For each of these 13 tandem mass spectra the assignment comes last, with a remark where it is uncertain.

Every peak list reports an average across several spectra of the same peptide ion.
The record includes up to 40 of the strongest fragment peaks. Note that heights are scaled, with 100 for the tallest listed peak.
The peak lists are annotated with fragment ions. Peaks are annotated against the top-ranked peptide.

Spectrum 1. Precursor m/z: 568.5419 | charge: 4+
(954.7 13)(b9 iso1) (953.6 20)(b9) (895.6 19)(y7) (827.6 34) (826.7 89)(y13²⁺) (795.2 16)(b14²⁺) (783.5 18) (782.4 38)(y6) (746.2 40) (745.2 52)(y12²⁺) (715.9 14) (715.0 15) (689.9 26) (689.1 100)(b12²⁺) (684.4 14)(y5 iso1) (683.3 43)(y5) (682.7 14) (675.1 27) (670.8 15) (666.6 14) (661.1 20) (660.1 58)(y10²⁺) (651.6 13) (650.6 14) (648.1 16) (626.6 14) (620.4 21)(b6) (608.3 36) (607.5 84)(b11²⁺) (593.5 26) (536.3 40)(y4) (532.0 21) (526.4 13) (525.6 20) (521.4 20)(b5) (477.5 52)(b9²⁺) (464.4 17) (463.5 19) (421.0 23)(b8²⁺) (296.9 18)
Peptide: RLGHGVYGLPYYLVFHHNE
Conf.: very high, 99%
Protein match: Mannan polymerase complex subunit mnn9 (mnn9, O36022)
Species: Schizosaccharomyces pombe
Order not fixed by the main ion series: R1-G5, P10-Y11, H16-E19

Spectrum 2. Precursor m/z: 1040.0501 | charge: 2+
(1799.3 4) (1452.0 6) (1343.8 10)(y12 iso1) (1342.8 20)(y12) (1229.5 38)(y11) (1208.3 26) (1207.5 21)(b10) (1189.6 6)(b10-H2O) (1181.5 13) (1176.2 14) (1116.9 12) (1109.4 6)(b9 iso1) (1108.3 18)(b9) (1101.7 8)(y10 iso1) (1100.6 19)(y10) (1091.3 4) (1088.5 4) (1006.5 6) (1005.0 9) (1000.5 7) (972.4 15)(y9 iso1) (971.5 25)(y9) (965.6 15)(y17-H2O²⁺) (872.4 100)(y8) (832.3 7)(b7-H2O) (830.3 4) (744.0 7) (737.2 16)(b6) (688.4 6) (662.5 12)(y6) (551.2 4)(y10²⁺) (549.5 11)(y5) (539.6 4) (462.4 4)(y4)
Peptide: MLYESLLEEVPILSSLDK
Conf.: high, 90%
Protein match: cAMP-dependent protein kinase regulatory subunit (cgs1, P36600)
Species: Schizosaccharomyces pombe
Order not fixed by the main ion series: M1-L6, P11-I12, S15-K18

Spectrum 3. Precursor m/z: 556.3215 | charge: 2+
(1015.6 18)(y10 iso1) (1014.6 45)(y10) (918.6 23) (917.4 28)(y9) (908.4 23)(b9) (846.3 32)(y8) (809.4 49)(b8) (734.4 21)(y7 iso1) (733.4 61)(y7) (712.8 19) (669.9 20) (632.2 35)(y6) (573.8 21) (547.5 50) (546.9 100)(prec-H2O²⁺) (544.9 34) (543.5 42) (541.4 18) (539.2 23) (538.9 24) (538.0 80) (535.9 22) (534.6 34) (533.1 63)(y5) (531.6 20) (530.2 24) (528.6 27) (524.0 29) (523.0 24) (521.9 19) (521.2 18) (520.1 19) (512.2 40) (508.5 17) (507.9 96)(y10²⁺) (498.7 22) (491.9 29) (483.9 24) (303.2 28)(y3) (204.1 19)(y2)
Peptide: PPALTVTEVGK
Conf.: very high, 99%
Protein match: Large ribosomal subunit protein eL38B (rpl3802, Q09900)
Species: Schizosaccharomyces pombe
Order not fixed by the main ion series: T7-E8, G10-K11

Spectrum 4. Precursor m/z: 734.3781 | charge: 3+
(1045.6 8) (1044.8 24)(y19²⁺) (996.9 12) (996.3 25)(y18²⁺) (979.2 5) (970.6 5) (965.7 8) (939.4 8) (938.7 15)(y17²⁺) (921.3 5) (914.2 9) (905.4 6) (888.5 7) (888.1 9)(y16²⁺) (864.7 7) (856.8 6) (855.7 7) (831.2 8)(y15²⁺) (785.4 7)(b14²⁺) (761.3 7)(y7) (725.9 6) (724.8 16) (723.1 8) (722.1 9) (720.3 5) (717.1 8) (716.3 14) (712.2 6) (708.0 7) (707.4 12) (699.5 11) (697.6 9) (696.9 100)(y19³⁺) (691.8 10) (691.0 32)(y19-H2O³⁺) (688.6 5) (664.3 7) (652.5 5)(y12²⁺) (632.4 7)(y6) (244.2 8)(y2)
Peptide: IPDTNNSRPFANLESTTVPK
Conf.: very high, 99%
Protein match: Uncharacterized protein C1834.10c (SPAC1834.10c, Q9P7Q5)
Species: Schizosaccharomyces pombe
Order not fixed by the main ion series: N6-R8, P9-L13, S15-V18, P19-K20

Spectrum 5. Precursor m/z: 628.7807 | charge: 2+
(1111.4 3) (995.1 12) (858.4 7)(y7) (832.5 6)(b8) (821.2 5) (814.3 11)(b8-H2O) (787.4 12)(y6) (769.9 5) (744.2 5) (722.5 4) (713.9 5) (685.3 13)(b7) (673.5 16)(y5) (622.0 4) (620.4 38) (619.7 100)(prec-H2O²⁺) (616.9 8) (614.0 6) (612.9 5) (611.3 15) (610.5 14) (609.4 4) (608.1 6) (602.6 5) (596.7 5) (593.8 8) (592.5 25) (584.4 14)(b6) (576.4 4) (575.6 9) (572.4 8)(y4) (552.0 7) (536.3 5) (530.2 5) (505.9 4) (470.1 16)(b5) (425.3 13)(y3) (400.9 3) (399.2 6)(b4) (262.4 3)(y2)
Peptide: Q(-17.03)TDAANTFYSR
Conf.: very high, 99%
Protein match: THO complex subunit 2 (tho2, Q09779)
Species: Schizosaccharomyces pombe
Order not fixed by the main ion series: Q1-A4, S10-R11

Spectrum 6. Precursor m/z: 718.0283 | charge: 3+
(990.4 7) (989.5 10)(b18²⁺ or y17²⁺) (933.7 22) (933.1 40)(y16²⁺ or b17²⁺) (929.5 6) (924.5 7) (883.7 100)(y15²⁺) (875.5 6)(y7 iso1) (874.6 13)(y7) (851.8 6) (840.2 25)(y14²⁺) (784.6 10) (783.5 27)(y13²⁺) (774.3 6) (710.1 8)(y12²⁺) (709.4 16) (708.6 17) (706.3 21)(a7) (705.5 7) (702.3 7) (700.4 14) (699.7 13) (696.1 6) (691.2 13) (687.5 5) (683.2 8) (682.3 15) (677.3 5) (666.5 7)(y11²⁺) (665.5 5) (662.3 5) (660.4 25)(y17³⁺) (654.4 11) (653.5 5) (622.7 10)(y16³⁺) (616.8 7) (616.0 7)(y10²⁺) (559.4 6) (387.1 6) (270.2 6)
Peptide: SSLVSLM(+15.99)STINETNAHYIR
Conf.: very high, 99%
Protein match: Myosin-52 (myo52, O94477)
Species: Schizosaccharomyces pombe
Order not fixed by the main ion series: I10-E12, T13-R19

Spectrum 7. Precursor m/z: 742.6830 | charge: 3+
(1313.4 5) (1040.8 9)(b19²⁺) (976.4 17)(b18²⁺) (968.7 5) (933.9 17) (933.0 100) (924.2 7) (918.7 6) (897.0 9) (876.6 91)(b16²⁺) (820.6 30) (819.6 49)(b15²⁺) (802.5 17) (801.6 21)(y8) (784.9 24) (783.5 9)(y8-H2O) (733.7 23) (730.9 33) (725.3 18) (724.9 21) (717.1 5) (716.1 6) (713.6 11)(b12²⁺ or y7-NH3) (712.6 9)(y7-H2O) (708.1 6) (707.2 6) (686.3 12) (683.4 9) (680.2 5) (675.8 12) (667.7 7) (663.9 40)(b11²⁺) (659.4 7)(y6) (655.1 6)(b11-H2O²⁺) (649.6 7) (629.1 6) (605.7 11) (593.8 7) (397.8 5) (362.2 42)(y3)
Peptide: M(+15.99)SQDQSDQENFVAAALLSQK
Conf.: low, 60%

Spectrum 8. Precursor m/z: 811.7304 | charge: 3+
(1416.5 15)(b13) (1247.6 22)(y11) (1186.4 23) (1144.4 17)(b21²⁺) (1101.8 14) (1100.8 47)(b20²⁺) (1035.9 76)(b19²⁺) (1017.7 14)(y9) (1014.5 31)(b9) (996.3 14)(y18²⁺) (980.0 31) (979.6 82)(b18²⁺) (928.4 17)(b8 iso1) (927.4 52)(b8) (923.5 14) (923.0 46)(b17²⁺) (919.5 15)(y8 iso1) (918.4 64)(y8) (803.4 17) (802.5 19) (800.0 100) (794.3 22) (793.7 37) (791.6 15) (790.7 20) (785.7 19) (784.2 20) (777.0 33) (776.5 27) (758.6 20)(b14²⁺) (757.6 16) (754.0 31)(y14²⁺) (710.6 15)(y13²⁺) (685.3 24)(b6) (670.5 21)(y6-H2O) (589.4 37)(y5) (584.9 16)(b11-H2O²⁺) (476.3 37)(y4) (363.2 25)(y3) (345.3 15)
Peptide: LEAEIEELSTADDVDDVLLESK
Conf.: very high, 99%
Protein match: Uncharacterized ABC transporter ATP-binding protein C16H5.08c (SPBC16H5.08c, O42943)
Species: Schizosaccharomyces pombe
Order not fixed by the main ion series: L1-E4, I5-E6, E7-L8, T10-A11, D15-V17

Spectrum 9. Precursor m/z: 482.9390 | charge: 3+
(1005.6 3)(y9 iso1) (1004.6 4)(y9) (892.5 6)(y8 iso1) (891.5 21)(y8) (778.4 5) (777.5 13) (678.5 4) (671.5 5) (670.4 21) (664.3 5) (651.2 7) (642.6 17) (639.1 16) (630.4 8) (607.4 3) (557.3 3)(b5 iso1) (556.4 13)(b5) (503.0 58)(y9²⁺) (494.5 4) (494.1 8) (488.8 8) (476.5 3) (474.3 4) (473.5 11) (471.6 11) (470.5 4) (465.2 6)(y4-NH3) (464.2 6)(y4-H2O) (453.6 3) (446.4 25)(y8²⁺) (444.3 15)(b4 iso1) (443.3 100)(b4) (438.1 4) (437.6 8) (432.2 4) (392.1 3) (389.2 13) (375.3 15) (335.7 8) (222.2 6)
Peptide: ILDTLLAQPFGMK
Conf.: moderate, 75%

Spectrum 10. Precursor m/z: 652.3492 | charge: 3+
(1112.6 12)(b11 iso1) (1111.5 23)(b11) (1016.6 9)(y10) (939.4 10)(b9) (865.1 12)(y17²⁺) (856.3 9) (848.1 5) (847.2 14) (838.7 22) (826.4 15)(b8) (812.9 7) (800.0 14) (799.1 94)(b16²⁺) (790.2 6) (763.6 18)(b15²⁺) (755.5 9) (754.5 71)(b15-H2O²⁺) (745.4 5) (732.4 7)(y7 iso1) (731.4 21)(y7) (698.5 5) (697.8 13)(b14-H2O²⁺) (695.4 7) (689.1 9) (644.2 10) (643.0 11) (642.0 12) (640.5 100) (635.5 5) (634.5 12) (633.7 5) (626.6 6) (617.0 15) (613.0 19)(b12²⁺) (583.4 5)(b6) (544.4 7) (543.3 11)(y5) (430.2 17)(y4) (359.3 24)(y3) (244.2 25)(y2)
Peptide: ILAGEVDQIGDLSTLADPK
Conf.: very high, 99%
Protein match: Probable acetyl-coenzyme A synthetase (SPCC191.02c, P78773)
Species: Schizosaccharomyces pombe
Order not fixed by the main ion series: A3-V6, D7-Q8, G10-D11, S13-T14, P18-K19

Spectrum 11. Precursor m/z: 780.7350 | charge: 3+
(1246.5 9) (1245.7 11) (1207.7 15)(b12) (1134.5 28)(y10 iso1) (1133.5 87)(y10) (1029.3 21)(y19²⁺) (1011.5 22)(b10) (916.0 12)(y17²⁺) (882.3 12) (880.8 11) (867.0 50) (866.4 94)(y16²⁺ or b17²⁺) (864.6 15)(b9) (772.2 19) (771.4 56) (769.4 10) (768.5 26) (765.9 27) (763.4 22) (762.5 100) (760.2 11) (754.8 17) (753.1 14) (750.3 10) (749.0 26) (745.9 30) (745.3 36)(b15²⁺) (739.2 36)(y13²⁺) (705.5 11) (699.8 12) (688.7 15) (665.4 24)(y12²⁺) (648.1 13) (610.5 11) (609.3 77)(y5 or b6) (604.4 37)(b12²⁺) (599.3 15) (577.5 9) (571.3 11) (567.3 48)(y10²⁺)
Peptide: LGLPEVPSAM(+15.99)PVPNAQNESFVK
Conf.: high, 90%
Protein match: Mitochondrial inner membrane protein oxa1-2 (oxa102, O43092)
Species: Schizosaccharomyces pombe
Order not fixed by the main ion series: L1-L3, P4-E5, V6-A9, P11-V12, P13-A15, Q16-K22

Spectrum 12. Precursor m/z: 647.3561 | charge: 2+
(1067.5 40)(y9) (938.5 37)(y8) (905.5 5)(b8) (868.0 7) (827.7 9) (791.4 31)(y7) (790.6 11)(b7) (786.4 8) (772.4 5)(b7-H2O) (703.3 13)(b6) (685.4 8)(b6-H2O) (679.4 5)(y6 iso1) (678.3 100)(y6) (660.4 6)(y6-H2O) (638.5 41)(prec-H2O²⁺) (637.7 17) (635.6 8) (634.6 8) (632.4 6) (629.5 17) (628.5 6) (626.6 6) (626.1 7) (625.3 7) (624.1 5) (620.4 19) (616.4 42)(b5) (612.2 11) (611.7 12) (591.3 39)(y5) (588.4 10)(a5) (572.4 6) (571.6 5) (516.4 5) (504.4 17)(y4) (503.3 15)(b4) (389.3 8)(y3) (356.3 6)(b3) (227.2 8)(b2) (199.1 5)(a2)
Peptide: LLEFLSSDTLR
Conf.: very high, 99%
Protein match: Probable Rho-type GTPase-activating protein 2 (rga2, Q10164)
Species: Schizosaccharomyces pombe
Order not fixed by the main ion series: T9-R11

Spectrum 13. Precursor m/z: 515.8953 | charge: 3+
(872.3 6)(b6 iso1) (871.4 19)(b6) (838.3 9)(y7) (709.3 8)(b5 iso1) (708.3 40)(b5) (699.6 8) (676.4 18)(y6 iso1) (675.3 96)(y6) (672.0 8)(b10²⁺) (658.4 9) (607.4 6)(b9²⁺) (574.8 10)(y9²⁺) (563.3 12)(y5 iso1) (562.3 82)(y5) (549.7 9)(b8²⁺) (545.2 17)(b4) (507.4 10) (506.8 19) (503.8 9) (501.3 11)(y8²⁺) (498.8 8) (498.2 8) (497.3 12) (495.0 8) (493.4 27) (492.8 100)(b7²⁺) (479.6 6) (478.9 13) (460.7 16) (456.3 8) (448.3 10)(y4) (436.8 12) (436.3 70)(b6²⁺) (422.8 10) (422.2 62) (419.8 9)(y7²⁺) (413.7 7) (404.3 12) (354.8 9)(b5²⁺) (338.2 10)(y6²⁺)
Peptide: M(+15.99)HLM(+15.99)YYLNDEGK
Conf.: very high, 99%
Protein match: H/ACA ribonucleoprotein complex subunit nop10 (nop10, Q9P7M5)
Species: Schizosaccharomyces pombe
Order not fixed by the main ion series: M1-L3, G11-K12

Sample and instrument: The biological material was derived from Schizosaccharomyces pombe. The method of fragmentation was CID. Expect fragment mass errors of up to 0.5 m/z.